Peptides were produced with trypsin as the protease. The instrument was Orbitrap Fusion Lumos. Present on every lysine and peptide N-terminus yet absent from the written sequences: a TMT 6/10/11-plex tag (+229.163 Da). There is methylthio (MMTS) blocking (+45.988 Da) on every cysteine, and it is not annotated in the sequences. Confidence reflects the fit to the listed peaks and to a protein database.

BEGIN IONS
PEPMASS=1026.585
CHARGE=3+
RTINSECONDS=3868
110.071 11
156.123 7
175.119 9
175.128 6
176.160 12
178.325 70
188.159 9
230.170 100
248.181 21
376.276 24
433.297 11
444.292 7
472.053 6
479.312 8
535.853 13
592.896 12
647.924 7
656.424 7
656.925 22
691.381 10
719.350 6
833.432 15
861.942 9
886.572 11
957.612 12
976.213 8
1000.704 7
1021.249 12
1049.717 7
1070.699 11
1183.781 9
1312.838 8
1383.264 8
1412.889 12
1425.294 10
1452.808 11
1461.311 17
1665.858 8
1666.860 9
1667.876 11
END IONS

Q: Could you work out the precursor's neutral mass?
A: Neutral mass = 3 × (m/z − 1.00728) = 3076.733 Da.

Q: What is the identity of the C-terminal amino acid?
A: The residue is lysine (K).

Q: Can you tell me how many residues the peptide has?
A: A total of 19 residues.

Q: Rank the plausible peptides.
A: LKGEALLQTPECEIKEEGK
Conf.: almost certain
Other candidates: none in contention

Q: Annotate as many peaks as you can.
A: 230.170 (cleaved tag); 376.276 (y1); 433.297 (y2); 479.312 (b5++); 535.853 (b6++); 656.424 (b8++); 691.381 (y4); 833.432 (y10++); 886.572 (b4); 957.612 (b5); 1070.699 (b6); 1183.781 (b7); 1412.889 (b9); 1665.858 (y10); 1666.860 (y10 M+1); 1667.876 (y10 M+2)

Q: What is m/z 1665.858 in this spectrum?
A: m/z 1665.858 is due to y10, that is, the last 10 residues (PECEIKEEGK), charge 1+.

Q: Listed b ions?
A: b4, b5, b6, b7, b8 and b9.

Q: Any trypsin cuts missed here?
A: Missed cleavages: 2; C-terminal to K2 and K15.

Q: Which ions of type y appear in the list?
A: y1, y2, y4 and y10.